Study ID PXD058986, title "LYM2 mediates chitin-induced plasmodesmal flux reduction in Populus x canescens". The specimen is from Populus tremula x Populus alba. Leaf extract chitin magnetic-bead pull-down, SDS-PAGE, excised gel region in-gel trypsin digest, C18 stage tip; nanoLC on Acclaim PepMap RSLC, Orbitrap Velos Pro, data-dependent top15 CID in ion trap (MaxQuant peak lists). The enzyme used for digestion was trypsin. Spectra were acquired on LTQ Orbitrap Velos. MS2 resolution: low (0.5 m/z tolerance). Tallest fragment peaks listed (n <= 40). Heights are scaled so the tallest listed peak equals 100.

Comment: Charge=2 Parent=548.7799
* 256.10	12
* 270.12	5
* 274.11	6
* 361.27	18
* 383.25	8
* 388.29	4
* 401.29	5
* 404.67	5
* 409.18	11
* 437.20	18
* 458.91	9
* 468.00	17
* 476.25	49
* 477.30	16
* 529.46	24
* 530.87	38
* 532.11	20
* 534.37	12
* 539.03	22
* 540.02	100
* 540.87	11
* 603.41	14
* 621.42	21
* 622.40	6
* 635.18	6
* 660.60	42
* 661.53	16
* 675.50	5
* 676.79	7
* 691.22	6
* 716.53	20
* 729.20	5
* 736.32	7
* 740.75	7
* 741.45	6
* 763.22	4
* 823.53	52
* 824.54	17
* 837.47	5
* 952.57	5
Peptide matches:
1. GSEYIADTLK [very high]
PTMs: none
Elemental formula: C48H77N11O18
Monoisotopic mass: 1095.5448 Da
Explained intensity: 63%
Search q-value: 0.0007
Measured neutral mass: 1095.545 Da
Fragment annotation:
  540.02 parent-H2O++
  823.53 y7+
  476.25 y4+
  660.60 y6+
  621.42 b6+
  437.20 b4+
  361.27 y3+
  468.00 y8-H2O++
  824.54 y7+ iso1
  477.30 y4+ iso1
  661.53 y6+ iso1
  256.10 b3-H2O+
  409.18 a4+
  736.32 b7+
  622.40 b6+ iso1
  274.11 b3+
  952.57 y8+
  837.47 b8+